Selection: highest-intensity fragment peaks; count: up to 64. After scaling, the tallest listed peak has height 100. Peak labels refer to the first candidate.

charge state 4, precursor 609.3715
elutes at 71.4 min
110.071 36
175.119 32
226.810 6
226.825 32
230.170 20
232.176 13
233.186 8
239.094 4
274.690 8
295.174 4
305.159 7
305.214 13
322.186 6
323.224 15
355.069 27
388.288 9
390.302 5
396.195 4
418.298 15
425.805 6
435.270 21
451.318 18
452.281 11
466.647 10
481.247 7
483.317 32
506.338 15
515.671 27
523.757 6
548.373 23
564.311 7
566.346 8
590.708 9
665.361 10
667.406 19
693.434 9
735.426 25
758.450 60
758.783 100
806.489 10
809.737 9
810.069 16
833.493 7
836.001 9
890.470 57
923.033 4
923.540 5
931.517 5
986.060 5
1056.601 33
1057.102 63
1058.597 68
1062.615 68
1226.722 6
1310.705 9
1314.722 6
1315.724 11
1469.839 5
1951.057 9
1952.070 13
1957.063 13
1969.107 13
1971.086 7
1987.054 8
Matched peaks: 175.119 = y1 | 322.186 = y2 | 435.270 = y3 | 564.311 = y4 | 665.361 = y5 | 890.470 = y7 | 1469.839 = y9 | 735.426 = y9(2+) | 418.298 = b1 | 425.805 = b2(2+) | 483.317 = b3(2+) | 466.647 = b4(3+) | 515.671 = b5(3+) | 590.708 = b7(3+) | 667.406 = b9(3+) | 305.159 = y2-17 | 390.302 = a1 | 305.214 = tag ion
Sequences that fit:
1. (tmtpro)-LK(tmtpro)DK(tmtpro)FPQTELFR [confident]
Modifications: a TMTpro tag on the N-terminus, a TMTpro tag on K2 and a TMTpro tag on K4
Elemental formula: C95[13C]21H187N21[15N]6O28
Theoretical neutral mass: 2433.4566 Da
Precursor mass error: +0.1 ppm
Intensity explained: 26%
Bonds covered: 10 of 11
Order not shown by the fragments: P6-Q7

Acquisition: Peptides were generated by digestion with trypsin. Acquisition instrument: Orbitrap Fusion Lumos.